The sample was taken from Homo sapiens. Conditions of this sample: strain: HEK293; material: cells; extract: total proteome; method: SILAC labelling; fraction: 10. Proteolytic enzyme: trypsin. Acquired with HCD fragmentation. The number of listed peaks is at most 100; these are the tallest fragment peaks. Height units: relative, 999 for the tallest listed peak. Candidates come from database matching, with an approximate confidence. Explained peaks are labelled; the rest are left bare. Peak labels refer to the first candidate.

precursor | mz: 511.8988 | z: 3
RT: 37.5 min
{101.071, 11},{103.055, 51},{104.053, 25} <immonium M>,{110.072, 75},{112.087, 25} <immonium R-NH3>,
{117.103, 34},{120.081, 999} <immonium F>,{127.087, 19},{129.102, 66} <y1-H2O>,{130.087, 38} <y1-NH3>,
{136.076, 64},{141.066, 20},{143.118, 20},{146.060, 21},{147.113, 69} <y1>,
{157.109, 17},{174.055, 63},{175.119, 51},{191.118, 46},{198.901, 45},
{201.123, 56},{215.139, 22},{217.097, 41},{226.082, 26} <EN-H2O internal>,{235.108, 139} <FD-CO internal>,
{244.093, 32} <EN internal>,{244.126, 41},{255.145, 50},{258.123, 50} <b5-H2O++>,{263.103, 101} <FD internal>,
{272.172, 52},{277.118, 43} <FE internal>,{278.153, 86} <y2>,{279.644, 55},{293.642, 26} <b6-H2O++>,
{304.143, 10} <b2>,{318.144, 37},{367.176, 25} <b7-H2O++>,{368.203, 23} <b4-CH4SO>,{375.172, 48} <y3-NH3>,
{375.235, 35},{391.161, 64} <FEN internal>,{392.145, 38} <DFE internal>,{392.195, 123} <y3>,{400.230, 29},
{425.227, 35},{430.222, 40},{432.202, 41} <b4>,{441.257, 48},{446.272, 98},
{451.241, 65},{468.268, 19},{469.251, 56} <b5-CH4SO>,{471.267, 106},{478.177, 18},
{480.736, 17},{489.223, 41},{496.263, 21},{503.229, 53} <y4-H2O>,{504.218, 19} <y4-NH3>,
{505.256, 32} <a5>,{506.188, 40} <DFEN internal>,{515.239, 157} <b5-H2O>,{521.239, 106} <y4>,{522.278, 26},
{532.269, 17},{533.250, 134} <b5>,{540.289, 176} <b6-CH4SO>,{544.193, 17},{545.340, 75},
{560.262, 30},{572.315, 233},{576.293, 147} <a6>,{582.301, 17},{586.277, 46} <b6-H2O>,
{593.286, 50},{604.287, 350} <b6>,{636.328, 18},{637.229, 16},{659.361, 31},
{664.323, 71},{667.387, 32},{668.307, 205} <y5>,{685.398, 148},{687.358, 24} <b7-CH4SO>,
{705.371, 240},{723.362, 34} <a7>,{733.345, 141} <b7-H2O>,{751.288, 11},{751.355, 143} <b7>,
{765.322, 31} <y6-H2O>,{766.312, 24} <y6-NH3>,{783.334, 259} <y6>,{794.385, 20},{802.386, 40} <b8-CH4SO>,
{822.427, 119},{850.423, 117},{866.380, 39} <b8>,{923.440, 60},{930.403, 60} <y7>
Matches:
* RM(ox)AGTAFDFENMK - 99%
Modified residues: oxidation on M2
Calculated mass: 1532.6752 Da
Precursor mass error: -0.4 ppm
Explained intensity: 61%
Bonds covered: 10 of 12
Order not fixed by the main ion series: R1-M2, A3-G4